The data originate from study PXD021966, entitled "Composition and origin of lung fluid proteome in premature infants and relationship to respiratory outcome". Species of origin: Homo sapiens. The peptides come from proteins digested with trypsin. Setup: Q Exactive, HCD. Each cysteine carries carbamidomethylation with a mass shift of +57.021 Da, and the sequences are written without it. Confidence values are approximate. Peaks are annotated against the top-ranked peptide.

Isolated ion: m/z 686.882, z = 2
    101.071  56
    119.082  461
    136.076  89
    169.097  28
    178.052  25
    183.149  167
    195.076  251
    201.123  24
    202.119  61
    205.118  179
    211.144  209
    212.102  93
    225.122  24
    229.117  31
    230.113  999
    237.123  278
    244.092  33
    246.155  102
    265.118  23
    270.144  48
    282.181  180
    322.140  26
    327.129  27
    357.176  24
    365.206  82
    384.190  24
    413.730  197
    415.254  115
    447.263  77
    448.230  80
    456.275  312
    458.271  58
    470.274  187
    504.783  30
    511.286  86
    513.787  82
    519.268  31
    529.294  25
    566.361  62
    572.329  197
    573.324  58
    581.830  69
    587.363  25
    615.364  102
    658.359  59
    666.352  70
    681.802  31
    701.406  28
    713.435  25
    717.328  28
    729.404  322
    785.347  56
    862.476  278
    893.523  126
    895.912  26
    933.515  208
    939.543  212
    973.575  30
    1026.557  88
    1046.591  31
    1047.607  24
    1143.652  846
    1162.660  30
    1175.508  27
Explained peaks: {"205.118": "y(2) +SV", "415.254": "y(4) +PI", "529.294": "y(5) +N", "666.352": "y(6) +H", "862.476": "y(8) +PV", "933.515": "y(9) +A", "1046.591": "y(10) +L", "1143.652": "y(11) +P", "572.329": "y(11)²⁺", "230.113": "b(2) +TQ", "511.286": "b(5) +PLA", "212.102": "b(2)-H2O", "413.730": "b(8)-H2O²⁺", "202.119": "a(2)", "169.097": "int AP", "183.149": "int PL-CO", "201.123": "int IS", "211.144": "int PL", "282.181": "int PLA", "448.230": "int PVHN", "615.364": "int PLAPVH", "101.071": "Imm-Q"}
Peptide call: TQPLAPVHNPISV 99%
PTMs: none | Molecular formula: C62H101N17O18 | Matched intensity: 54% | Backbone bonds with an ion: 8 of 12 | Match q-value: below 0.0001 | Organism: Homo sapiens | Observed mass: 1371.749 Da | Cleavage: one end was not made by the enzyme